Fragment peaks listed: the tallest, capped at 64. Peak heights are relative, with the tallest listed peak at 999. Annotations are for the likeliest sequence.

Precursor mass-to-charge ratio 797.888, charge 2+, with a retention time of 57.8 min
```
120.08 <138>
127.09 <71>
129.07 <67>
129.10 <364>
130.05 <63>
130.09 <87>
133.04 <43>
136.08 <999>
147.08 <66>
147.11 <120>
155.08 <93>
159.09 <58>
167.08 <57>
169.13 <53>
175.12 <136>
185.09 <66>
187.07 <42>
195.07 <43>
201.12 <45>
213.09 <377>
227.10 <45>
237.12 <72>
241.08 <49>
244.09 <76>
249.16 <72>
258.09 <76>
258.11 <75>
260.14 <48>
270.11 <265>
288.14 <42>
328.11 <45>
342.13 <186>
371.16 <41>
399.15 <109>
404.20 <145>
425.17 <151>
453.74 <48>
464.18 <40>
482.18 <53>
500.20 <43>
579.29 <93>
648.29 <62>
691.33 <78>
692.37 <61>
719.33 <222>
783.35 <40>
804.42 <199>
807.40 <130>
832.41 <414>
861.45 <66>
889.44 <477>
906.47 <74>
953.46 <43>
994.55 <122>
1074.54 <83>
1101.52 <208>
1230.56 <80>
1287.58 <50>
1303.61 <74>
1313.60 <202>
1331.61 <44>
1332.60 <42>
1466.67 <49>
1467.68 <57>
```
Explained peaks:
- 129.07: b2
- 129.10: y1-H2O
- 130.09: y1-NH3
- 136.08: imm Y
- 147.11: y1
- 244.09: b3
- 783.35: y7
- 953.46: y9
Suggested sequence: AGN[Deamidated]GEVIAVGEAYESK, probability 30% or other, probability 70%
Measured neutral mass: 1593.761 Da

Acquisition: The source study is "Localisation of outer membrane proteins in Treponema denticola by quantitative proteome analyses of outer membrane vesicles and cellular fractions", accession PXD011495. The sample comes from Treponema denticola ATCC 35405. Experimental condition: strain: ATCC 35405. Digest: trypsin. MS instrument: Q Exactive | fragmentation: HCD.